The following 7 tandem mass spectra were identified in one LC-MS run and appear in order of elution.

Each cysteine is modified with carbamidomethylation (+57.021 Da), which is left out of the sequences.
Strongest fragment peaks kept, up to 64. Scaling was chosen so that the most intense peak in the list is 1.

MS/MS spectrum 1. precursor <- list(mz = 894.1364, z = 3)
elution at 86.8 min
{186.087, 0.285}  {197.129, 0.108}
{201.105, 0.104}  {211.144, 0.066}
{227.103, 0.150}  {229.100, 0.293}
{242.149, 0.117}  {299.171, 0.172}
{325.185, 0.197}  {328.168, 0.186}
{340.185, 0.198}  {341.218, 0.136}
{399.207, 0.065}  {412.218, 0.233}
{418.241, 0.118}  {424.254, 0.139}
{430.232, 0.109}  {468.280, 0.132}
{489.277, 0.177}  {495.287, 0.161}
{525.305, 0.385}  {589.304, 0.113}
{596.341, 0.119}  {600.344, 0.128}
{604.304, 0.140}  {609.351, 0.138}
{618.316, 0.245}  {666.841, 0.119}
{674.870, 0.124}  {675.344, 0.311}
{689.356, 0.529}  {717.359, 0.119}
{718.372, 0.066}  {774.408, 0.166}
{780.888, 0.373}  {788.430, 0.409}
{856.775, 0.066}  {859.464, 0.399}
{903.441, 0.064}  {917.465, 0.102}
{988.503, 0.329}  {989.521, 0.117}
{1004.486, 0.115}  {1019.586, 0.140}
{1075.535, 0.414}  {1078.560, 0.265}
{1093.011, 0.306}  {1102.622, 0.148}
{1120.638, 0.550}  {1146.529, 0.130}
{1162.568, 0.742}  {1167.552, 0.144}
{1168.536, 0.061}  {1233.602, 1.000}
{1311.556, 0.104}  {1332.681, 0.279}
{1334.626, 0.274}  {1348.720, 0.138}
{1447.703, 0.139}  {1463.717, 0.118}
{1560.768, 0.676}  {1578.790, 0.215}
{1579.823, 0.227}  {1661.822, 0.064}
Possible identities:
1) LPEGKPVQVATPMVASSEAVAAEKDR | 0.99
Interpreted peaks: {"197.129": "internal-PV", "201.105": "internal-PM-CO", "211.144": "b2", "227.103": "internal-PE", "229.100": "internal-PM", "242.149": "internal-AVA", "299.171": "internal-QVA", "325.185": "internal-PVQ", "328.168": "internal-PMV", "340.185": "b3", "399.207": "internal-PMVA", "412.218": "internal-PEGK", "418.241": "y3", "424.254": "internal-PVQV", "430.232": "y8++", "525.305": "b5", "596.341": "internal-PVQVAT", "600.344": "b12-H2O++", "609.351": "b12++", "618.316": "y5", "666.841": "y13++", "674.870": "b13++", "689.356": "y6", "780.888": "y15++", "788.430": "y7", "859.464": "y8", "988.503": "y9", "1019.586": "b10", "1075.535": "y10", "1078.560": "y21++", "1102.622": "b11-H2O", "1120.638": "b11", "1162.568": "y11", "1233.602": "y12", "1332.681": "y13", "1348.720": "b13", "1463.717": "y14", "1560.768": "y15", "1661.822": "y16"}

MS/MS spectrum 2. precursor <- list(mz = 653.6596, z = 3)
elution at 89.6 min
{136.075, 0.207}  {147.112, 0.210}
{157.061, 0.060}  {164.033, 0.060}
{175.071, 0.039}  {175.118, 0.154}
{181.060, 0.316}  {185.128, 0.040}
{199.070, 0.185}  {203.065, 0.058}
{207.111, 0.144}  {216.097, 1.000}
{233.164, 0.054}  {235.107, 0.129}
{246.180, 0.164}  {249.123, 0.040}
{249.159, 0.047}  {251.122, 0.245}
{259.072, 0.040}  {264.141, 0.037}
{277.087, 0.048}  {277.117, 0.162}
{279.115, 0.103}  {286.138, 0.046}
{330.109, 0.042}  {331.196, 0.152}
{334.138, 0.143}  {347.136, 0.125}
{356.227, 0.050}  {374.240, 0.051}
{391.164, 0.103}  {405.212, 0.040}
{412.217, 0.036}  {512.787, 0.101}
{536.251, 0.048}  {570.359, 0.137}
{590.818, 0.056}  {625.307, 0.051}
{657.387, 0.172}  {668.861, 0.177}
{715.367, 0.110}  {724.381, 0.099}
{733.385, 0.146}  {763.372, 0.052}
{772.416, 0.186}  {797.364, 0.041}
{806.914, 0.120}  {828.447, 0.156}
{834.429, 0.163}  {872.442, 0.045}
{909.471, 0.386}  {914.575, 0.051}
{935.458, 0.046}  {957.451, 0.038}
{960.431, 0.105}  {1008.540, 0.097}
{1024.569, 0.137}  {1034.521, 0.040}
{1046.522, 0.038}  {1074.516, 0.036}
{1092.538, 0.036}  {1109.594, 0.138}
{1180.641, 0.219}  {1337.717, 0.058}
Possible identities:
1) SQMFEGVATVHDSPVQVK | 0.99
Interpreted peaks: {"147.112": "y1", "175.071": "internal-DS-CO", "199.070": "b2-NH3", "203.065": "internal-DS", "216.097": "b2", "246.180": "y2", "249.123": "internal-FE-CO", "251.122": "internal-MF-CO", "277.117": "internal-FE", "279.115": "internal-MF", "286.138": "internal-EGV", "330.109": "b3-NH3", "334.138": "internal-FEG", "347.136": "b3", "356.227": "y3-H2O", "374.240": "y3", "412.217": "internal-SPVQ", "570.359": "y5", "590.818": "y11++", "657.387": "y6", "668.861": "y13++", "724.381": "y14-H2O++", "733.385": "y14++", "772.416": "y7", "806.914": "y15++", "872.442": "y16++", "909.471": "y8", "1008.540": "y9", "1109.594": "y10", "1180.641": "y11"}

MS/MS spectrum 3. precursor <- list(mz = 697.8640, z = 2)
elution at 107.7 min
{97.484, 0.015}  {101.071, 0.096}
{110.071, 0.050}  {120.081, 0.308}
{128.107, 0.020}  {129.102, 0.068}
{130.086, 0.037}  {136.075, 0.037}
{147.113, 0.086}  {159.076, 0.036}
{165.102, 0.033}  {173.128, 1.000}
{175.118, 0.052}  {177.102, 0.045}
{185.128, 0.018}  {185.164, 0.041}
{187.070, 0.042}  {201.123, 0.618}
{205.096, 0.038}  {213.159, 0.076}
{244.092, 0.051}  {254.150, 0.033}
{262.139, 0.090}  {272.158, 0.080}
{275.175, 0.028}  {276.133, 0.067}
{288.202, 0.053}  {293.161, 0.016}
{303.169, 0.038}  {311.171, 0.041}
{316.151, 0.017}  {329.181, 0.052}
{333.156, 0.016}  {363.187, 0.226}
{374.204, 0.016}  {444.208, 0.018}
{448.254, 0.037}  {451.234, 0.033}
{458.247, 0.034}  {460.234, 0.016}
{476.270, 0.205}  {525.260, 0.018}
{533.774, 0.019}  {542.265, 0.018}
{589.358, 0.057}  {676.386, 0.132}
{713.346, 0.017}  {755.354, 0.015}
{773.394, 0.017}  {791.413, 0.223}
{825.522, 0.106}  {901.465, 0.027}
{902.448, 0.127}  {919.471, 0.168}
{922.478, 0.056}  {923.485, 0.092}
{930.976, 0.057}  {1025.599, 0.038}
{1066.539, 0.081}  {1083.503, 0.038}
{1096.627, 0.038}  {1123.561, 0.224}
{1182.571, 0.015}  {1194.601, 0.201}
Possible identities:
1) SLAGFQDSILTDK | 0.99
Interpreted peaks: {"101.071": "Q immonium", "120.081": "F immonium", "129.102": "y1-H2O", "130.086": "y1-NH3", "147.113": "y1", "173.128": "a2", "177.102": "internal-GF-CO", "185.128": "internal-LA", "201.123": "b2", "205.096": "internal-GF", "244.092": "internal-QD", "254.150": "b3-H2O", "262.139": "y2", "272.158": "b3", "276.133": "internal-FQ", "311.171": "b4-H2O", "316.151": "internal-DSI", "329.181": "b4", "333.156": "internal-GFQ", "363.187": "y3", "444.208": "internal-QDSI", "451.234": "y8-H2O++", "460.234": "y8++", "476.270": "y4", "525.260": "y9-NH3++", "533.774": "y9++", "589.358": "y5", "676.386": "y6", "791.413": "y7", "901.465": "y8-H2O", "902.448": "y8-NH3", "919.471": "y8", "1066.539": "y9", "1123.561": "y10", "1194.601": "y11"}

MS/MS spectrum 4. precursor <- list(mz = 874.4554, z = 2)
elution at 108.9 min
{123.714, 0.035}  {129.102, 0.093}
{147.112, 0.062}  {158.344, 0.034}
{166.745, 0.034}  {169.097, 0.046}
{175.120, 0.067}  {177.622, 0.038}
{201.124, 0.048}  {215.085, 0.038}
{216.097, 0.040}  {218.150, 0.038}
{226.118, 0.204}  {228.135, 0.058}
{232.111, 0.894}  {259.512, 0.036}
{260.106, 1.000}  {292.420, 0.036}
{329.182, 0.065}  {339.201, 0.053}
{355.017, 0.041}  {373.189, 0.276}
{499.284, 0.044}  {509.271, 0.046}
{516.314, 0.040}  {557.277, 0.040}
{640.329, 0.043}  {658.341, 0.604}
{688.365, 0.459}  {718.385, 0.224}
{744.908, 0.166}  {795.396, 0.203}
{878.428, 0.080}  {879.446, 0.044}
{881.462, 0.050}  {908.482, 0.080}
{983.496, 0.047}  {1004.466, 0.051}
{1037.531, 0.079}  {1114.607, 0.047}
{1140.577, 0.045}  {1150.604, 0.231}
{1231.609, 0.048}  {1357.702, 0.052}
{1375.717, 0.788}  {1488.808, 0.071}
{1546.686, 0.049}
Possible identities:
1) CVLPQLELHPGLEDK | 0.99
Interpreted peaks: {"129.102": "y1-H2O", "147.112": "y1", "226.118": "internal-PQ", "232.111": "a2", "260.106": "b2", "339.201": "internal-LPQ", "373.189": "b3", "640.329": "y6-H2O", "658.341": "y6", "688.365": "y12++", "718.385": "internal-PQLELH", "744.908": "y13++", "795.396": "y7", "908.482": "y8", "1037.531": "y9", "1150.604": "y10", "1357.702": "y12-H2O", "1375.717": "y12", "1488.808": "y13"}

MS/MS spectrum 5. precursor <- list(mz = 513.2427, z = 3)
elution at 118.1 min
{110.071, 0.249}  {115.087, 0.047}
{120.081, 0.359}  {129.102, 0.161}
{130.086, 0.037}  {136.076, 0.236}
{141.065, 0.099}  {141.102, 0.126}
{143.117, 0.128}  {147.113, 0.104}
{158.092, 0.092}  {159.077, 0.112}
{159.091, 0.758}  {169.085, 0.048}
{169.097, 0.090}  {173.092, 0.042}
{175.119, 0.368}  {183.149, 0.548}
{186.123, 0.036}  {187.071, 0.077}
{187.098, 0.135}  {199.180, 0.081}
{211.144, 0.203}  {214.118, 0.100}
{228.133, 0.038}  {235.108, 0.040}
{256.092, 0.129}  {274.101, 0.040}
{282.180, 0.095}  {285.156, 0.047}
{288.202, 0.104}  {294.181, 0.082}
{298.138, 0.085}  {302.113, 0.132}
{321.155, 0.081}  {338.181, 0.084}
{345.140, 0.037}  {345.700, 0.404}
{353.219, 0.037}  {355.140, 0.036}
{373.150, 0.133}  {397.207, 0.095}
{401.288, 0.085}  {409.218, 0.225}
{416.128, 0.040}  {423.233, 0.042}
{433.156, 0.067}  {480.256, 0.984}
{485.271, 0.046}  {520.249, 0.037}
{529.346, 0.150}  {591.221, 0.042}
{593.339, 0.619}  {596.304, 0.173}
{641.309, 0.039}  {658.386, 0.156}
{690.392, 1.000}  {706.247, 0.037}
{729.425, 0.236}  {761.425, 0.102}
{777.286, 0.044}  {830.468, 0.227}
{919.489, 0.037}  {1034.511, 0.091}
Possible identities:
1) ADWMDSAAPLAAYR | 0.99
Interpreted peaks: {"136.076": "Y immonium", "158.092": "y1-NH3", "159.077": "a2", "159.091": "W immonium", "175.119": "y1", "183.149": "internal-PL-CO", "187.071": "b2", "211.144": "internal-PL", "235.108": "internal-AY", "256.092": "internal-DSA-H2O", "274.101": "internal-DSA", "282.180": "internal-APL", "302.113": "internal-DW", "321.155": "y2-NH3", "338.181": "y2", "345.140": "internal-DSAA", "345.700": "y6++", "353.219": "internal-AAPL", "355.140": "b3-H2O", "373.150": "b3", "409.218": "y3", "433.156": "internal-DWM", "480.256": "y4", "593.339": "y5", "690.392": "y6", "706.247": "b6", "761.425": "y7", "777.286": "b7", "919.489": "y9"}
Likely co-fragmented peptide: APAEVQITAEQLLR, charge 3, m/z 513.62; its peaks: b2 169.097, y2 288.202, y3 401.288, y4 529.346, b6 596.304, y5 658.386, y6 729.425, y7 830.468

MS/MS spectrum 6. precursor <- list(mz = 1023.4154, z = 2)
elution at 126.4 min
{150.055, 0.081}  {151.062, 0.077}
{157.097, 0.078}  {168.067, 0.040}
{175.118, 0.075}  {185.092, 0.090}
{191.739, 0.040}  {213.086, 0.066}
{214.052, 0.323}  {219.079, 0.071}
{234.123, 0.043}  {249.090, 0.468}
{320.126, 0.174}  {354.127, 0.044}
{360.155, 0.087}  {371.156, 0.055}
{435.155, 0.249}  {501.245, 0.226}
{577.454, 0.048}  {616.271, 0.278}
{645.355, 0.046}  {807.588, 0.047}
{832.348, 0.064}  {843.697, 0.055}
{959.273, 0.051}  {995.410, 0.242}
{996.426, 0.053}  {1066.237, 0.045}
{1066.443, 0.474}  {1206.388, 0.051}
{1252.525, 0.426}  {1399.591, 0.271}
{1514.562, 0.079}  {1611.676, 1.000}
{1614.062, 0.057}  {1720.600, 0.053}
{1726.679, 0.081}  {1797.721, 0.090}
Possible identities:
1) TM(+15.99)ADPDFWAYTDDYYR | 0.99
Interpreted peaks: {"175.118": "y1", "185.092": "b2-CH4SO", "213.086": "internal-DP", "219.079": "internal-M(+15.99)A", "249.090": "b2", "320.126": "b3", "360.155": "internal-PDF", "371.156": "b4-CH4SO", "435.155": "b4", "501.245": "y3", "616.271": "y4", "832.348": "y6", "995.410": "y7", "1066.443": "y8", "1252.525": "y9", "1399.591": "y10", "1611.676": "y12", "1797.721": "y14"}

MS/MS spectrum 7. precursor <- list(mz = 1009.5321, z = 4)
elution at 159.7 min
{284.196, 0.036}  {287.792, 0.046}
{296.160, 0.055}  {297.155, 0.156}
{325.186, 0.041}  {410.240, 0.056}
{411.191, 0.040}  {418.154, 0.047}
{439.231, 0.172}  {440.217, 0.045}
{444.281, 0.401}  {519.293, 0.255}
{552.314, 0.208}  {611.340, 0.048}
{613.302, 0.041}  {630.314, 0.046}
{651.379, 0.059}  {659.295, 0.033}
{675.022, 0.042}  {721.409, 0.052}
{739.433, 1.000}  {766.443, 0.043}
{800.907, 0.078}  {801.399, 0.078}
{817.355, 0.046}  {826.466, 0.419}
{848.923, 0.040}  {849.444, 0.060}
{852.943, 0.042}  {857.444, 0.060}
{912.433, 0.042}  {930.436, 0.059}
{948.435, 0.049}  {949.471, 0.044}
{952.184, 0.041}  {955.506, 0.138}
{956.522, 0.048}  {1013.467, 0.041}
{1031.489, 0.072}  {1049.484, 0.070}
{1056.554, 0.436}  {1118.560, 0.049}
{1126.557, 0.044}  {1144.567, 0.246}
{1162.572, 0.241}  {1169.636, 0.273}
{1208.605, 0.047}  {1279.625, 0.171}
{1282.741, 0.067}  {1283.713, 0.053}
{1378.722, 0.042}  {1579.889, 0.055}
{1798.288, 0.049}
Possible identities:
1) LTGGGSNM(+15.99)TLTLPLNNLVNTSDIGGPAQLLTESPPTPLSK | 0.90
Interpreted peaks: {"296.160": "internal-PPT", "297.155": "internal-PAQ", "325.186": "internal-PLN", "410.240": "internal-PAQL", "418.154": "internal-NTSD", "439.231": "internal-PLNN", "444.281": "y4", "552.314": "internal-PLNNL", "651.379": "internal-PLNNLV", "739.433": "y7", "817.355": "b9-H2O", "826.466": "y8", "930.436": "b10-H2O", "948.435": "b10", "955.506": "y9", "1031.489": "b11-H2O", "1049.484": "b11", "1056.554": "y10", "1144.567": "b12-H2O", "1162.572": "b12", "1169.636": "y11"}

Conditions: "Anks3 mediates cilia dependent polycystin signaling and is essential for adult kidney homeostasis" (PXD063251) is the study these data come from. organism=Mus musculus. The study asks how Anks3 mediates cilia-dependent polycystin signaling in the kidney. Anks3 was immunoprecipitated from primary kidney cell cultures of an inducible Pkd1 conditional mouse line, with (Pkd1 knockout) or without (wild type) in vitro doxycycline induction, three mice each. The Anks3 interactors and phosphorylation changes were compared by label-free proteomics. The sample: strain: Pkd1 flox/flox; Pax8rtTA; TetOCre; material: primary kidney cell culture; extract: anti-Anks3 immunoprecipitate, 75 kDa gel band. Proteolytic enzyme: trypsin. For these measurements the instrument was Q Exactive Plus.